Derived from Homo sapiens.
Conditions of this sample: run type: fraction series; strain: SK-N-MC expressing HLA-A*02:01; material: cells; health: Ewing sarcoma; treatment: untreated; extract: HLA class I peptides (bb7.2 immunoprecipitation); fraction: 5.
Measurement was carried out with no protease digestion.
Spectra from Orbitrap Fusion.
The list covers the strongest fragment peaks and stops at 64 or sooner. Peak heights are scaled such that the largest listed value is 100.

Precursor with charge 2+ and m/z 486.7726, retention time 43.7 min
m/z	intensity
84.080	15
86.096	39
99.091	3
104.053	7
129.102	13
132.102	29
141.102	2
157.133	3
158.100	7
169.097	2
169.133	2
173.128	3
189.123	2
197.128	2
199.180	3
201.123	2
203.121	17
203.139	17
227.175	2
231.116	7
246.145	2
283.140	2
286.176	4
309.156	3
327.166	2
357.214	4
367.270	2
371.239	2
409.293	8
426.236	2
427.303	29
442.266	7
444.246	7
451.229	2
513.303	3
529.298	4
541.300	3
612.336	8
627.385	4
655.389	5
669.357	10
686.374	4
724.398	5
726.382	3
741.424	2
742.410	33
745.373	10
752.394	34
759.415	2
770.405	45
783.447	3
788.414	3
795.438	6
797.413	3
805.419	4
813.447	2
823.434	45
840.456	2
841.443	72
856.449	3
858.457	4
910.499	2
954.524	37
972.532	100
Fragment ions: 132.102 [y1 +L], 203.139 [y2 +A], 529.298 [y6], 357.214 [b3 +KLD], 444.246 [b4 +S], 541.300 [b5 +P], 612.336 [b6 +A], 669.357 [b7 +G], 770.405 [b8 +T], 841.443 [b9 +A], 286.176 [y3-18], 426.236 [b4-18], 752.394 [b8-18], 823.434 [b9-18], 513.303 [a5], 742.410 [a8], 813.447 [a9], 972.532 [p], 141.102 [int(PA-28)], 169.097 [int(PA)], 327.166 [int(PAGT)], 84.080 [K-17 immonium], 86.096 [L/I immonium]
Match: KLDSPAGTAL
Confidence in the match: 0.99
Other contenders: none
Mods: none
Monoisotopic mass: 971.5288 Da
Explained intensity: 68%
Cleavages seen: 7 of 9
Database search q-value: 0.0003
From protein: Pyrroline-5-carboxylate reductase 1, mitochondrial (PYCR1, P32322)
Neutral mass: 971.531 Da
Stretches of unproven order: K1-D3